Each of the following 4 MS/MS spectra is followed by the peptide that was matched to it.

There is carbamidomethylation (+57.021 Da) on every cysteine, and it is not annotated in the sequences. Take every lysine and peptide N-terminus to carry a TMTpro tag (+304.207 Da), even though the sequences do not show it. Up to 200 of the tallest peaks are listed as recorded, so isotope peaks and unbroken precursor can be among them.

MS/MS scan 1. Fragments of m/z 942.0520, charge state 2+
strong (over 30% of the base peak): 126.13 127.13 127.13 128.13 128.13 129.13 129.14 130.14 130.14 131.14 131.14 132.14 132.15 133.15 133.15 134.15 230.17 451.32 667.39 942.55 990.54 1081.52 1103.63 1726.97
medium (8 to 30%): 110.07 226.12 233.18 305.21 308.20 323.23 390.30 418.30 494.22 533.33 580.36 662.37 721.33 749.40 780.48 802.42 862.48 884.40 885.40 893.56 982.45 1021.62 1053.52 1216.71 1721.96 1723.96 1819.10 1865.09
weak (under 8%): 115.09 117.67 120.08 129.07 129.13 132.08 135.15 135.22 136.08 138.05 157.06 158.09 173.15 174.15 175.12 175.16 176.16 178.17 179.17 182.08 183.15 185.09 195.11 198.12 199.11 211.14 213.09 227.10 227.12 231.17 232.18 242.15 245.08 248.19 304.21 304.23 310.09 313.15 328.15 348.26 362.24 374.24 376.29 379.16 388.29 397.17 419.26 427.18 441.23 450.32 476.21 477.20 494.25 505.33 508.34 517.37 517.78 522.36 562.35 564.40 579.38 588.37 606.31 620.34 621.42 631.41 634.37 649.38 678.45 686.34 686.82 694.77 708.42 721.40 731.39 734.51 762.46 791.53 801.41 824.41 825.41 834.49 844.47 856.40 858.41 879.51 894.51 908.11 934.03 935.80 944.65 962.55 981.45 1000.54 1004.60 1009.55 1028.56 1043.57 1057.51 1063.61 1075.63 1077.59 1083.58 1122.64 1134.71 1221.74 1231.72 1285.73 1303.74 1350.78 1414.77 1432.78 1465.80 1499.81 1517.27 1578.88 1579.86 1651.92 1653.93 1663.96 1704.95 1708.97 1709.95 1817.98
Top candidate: LDESLQIISEK
Assignment confidence: 99%
Monoisotopic mass: 1882.0908 Da
Explained intensity: 74%
Protein: Protein phosphatase 1 regulatory subunit 21 (PPP1R21, A0A9F2QZQ1)
Position in protein: 216-226
Explained peaks:
ion	m/z
reporter	126.13
reporter	127.13
reporter	127.13
reporter	128.13
reporter	128.13
reporter	129.13
reporter	129.13
reporter	129.14
reporter	130.14
reporter	130.14
reporter	131.14
reporter	131.14
reporter	132.14
reporter	132.15
reporter	133.15
reporter	133.15
reporter	134.15
reporter	135.15
LQ internal	242.15
DE internal	245.08
tag ion	305.21
a1	390.30
b1	418.30
y1	451.32
a2	505.33
b2	533.33
y2-18	562.35
y2	580.36
a3	634.37
y3-18	649.38
b3	662.37
y3	667.39
a4	721.40
b4-18	731.39
b4	749.40
y4	780.48
a5	834.49
b5-18	844.47
b5	862.48
y5	893.56
a6	962.55
b6	990.54
y6-17	1004.60
y6	1021.62
a7	1075.63
b7	1103.63
y7	1134.71
b8	1216.71
y8	1221.74
b9-18	1285.73
b9	1303.74
y9	1350.78
b10-18	1414.77
b10	1432.78
y10	1465.80

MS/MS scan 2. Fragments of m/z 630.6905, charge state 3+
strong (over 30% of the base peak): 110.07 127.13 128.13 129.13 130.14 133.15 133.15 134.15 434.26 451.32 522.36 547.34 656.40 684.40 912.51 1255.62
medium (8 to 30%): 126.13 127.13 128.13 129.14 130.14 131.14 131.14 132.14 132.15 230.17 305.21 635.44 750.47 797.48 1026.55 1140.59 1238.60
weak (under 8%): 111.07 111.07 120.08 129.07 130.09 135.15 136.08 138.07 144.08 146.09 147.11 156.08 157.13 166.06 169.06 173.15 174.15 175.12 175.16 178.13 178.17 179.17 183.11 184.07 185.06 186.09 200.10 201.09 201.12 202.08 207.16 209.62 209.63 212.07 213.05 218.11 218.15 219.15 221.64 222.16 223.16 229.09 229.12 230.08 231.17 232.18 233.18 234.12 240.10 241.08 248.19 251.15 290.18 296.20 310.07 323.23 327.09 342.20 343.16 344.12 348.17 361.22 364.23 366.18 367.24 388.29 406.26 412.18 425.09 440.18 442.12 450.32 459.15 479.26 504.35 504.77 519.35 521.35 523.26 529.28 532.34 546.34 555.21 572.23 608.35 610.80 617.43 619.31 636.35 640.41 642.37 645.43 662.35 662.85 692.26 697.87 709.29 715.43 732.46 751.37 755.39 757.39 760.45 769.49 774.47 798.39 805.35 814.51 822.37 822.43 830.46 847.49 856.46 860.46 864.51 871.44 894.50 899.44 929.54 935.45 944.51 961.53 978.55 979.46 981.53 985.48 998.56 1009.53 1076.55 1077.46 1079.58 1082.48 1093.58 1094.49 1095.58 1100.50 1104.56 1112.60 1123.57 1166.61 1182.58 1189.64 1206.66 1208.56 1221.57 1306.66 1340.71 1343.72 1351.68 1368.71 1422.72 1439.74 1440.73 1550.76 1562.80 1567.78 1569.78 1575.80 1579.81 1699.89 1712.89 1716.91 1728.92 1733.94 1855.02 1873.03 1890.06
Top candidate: ELHLDNNDLAK
Assignment confidence: 99%
Monoisotopic mass: 1889.0504 Da
Explained intensity: 88%
Protein: Decorin (DCN, A0A9F2R0L6)
Position in protein: 268-278
Explained peaks:
ion	m/z
imm. H	110.07
imm. H+i	111.07
reporter	126.13
reporter	127.13
reporter	127.13
reporter	128.13
reporter	128.13
reporter	129.13
reporter	129.14
reporter	130.14
reporter	130.14
reporter	131.14
reporter	131.14
reporter	132.14
reporter	132.15
reporter	133.15
reporter	133.15
reporter	134.15
reporter	135.15
LD-28 internal	201.12
DN-28 internal	202.08
LH-28 internal	223.16
NN internal	229.09
LD internal	229.12
DN internal	230.08
LH internal	251.15
tag ion	305.21
LDN internal	343.16
DNN internal	344.12
LHL internal	364.23
HLD internal	366.18
a1	406.26
b1	434.26
y1	451.32
DNND internal	459.15
LHLD internal	479.26
y2-18	504.35
b6-18^2	504.77
a2	519.35
y2	522.36
b2	547.34
y3-18	617.43
b8-18^2	619.31
y3	635.44
a3	656.40
b3	684.40
y4-18	732.46
y4	750.47
a4	769.49
b4	797.48
y5-17	847.49
y5	864.51
b5-18	894.50
b5	912.51
y6-17	961.53
y6	978.55
a6	998.56
b6-17	1009.53
b6	1026.55
y7-17	1076.55
y7	1093.58
a7	1112.60
b7-17	1123.57
b7	1140.59
y8-17	1189.64
y8	1206.66
b8-17	1238.60
b8	1255.62
a9	1340.71
y9	1343.72
b9-17	1351.68
b9	1368.71
b10-17	1422.72
b10	1439.74
parent	1890.06

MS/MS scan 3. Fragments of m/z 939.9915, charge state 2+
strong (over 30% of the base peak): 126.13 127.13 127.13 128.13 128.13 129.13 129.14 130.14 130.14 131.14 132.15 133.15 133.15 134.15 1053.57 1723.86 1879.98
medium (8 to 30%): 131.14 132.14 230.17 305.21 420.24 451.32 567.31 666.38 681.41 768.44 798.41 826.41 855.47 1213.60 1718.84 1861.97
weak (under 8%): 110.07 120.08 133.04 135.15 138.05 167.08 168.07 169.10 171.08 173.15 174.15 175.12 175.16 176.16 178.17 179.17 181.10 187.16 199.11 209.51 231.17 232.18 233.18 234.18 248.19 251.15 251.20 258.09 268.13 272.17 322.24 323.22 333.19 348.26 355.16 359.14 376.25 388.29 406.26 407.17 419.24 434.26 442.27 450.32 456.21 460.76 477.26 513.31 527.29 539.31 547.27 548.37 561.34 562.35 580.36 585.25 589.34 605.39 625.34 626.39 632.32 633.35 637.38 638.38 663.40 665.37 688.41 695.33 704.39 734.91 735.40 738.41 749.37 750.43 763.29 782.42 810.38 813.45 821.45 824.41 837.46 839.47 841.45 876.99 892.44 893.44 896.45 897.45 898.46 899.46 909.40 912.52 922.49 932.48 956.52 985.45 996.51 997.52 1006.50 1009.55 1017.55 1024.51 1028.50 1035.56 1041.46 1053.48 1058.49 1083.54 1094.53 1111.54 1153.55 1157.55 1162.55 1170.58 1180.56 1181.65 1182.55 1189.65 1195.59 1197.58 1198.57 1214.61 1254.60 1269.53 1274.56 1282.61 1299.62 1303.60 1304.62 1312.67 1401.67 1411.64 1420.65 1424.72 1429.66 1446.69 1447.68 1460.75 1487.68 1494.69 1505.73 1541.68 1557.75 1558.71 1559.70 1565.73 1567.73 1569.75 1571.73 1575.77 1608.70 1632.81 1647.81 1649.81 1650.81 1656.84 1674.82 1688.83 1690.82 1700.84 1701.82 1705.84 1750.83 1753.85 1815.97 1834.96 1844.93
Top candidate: DFVCPTSSTEK
Assignment confidence: 99%
Monoisotopic mass: 1877.9690 Da
Explained intensity: 72%
Protein: Calpastatin (CAST, A0A9F2R6E2)
Position in protein: 462-472
Explained peaks:
ion	m/z
imm. F	120.08
reporter	126.13
reporter	127.13
reporter	127.13
reporter	128.13
reporter	128.13
reporter	129.13
reporter	129.14
reporter	130.14
reporter	130.14
reporter	131.14
reporter	131.14
reporter	132.14
reporter	132.15
imm. C(cam)	133.04
reporter	133.15
reporter	133.15
reporter	134.15
reporter	135.15
PT-18 internal	181.10
PT internal	199.11
CP internal	258.09
tag ion	305.21
CPT internal	359.14
FVC internal	407.17
y5-18^2	419.24
b1	420.24
y1	451.32
y7^2	527.29
a2	539.31
y2-18	562.35
b2	567.31
y2	580.36
a3	638.38
y3-18	663.40
b3	666.38
y3	681.41
y4-18	750.43
y4	768.44
a4	798.41
b4	826.41
y5-18	837.46
y5	855.47
y6	956.52
a6	996.51
b6-18	1006.50
b6	1024.51
y7-18	1035.56
y7	1053.57
a7	1083.54
b7	1111.54
a8	1170.58
b8-18	1180.56
y8-18	1195.59
b8	1198.57
y8	1213.60
y8+i	1214.61
b9	1299.62
y9	1312.67

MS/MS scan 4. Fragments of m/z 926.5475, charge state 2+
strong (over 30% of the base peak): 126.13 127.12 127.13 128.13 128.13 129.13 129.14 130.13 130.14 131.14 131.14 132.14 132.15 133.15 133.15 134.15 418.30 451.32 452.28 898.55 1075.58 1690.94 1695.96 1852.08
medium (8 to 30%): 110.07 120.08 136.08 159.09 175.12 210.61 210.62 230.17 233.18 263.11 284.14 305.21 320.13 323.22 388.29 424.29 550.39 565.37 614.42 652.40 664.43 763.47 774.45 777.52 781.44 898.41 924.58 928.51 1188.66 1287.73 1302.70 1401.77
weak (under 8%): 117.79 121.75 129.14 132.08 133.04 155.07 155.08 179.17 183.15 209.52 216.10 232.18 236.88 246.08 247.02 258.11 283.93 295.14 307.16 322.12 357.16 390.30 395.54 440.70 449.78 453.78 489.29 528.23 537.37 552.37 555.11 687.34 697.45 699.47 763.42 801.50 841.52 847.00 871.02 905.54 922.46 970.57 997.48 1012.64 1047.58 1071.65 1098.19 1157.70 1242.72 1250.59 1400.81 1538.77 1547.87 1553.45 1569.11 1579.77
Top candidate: FISEFFLNVK
Assignment confidence: 99%
Monoisotopic mass: 1851.0792 Da
Explained intensity: 75%
Protein: Cysteine--tRNA ligase, cytoplasmic (CARS, A0A9F2QX75)
Position in protein: 536-545
Explained peaks:
ion	m/z
imm. F	120.08
reporter	126.13
reporter	127.12
reporter	127.13
reporter	128.13
reporter	128.13
reporter	129.13
reporter	129.14
reporter	129.14
reporter	130.13
reporter	130.14
reporter	131.14
reporter	131.14
reporter	132.14
reporter	132.15
reporter	133.15
reporter	133.15
reporter	134.15
tag ion	305.21
a1	424.29
y1	451.32
b1	452.28
a2	537.37
y2	550.39
b2	565.37
b3	652.40
y3	664.43
y4	777.52
b4	781.44
y5	924.58
b5	928.51
a6	1047.58
y6	1071.65
b6	1075.58
b7	1188.66
y8	1287.73
b8	1302.70
y9	1400.81
b9	1401.77
parent	1852.08

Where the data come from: The sample comes from Python bivittatus. Enzymatic digestion was performed using trypsin. The experiment used Q Exactive HF-X as its mass spectrometer. The software merged each recognised isotope cluster into one peak at charge 1.